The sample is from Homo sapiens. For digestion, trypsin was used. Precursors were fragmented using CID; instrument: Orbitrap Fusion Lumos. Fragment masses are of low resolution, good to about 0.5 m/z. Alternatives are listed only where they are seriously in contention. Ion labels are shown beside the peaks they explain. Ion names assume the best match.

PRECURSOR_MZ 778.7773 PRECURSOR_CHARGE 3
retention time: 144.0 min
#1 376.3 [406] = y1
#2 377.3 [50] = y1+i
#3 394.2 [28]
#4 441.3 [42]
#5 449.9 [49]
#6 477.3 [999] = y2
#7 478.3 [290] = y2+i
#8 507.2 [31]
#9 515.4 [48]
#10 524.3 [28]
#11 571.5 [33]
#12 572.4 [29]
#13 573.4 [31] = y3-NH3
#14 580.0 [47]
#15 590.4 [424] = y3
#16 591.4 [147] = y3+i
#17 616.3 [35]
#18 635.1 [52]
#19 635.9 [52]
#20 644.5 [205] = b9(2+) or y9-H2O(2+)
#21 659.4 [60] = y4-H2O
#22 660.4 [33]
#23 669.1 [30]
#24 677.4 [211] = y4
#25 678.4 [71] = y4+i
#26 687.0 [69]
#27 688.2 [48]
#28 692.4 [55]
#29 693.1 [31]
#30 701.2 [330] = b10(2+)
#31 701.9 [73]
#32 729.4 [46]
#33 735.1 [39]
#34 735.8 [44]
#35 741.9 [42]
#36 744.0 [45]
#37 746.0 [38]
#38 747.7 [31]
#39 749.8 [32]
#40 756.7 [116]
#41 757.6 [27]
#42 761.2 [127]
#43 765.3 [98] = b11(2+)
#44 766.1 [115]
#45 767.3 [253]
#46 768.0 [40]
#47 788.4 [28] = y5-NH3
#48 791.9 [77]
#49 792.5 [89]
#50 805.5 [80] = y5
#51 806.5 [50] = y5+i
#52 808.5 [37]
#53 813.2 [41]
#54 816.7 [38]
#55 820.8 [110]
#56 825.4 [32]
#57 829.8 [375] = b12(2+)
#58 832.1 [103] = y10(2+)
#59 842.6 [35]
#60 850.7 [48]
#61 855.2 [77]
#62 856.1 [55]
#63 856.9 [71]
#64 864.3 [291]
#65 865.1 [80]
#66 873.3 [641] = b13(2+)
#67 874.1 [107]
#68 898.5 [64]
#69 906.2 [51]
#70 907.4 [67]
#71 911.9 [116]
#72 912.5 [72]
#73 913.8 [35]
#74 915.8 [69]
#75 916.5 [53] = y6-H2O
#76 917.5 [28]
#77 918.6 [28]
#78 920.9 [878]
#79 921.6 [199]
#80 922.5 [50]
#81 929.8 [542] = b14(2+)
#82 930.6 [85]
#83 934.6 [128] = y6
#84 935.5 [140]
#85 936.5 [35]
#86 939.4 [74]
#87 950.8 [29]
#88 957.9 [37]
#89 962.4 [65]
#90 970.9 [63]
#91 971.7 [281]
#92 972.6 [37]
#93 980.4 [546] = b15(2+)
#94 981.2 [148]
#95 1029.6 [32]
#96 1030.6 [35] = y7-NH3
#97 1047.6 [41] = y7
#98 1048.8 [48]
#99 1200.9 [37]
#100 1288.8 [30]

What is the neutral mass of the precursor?
By the relation M = (m/z − 1.00728) × 3, M is 2333.310 Da.

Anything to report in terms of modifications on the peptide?
Yes. Present: a TMT 6/10/11-plex tag on K7 and a TMT 6/10/11-plex tag on K16.

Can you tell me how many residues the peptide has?
16 residues long.

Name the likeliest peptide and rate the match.
SEIQTLK[TMT6plex]EEIEQSLTK[TMT6plex]
Est. probability: 99%

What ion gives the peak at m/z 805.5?
m/z 805.5 is identified as y5, representing the last 5 residues (QSLTK), charge 1+.

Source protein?
E3 ubiquitin/ISG15 ligase TRIM25 (TRIM25, Q14258), residues 286 to 301.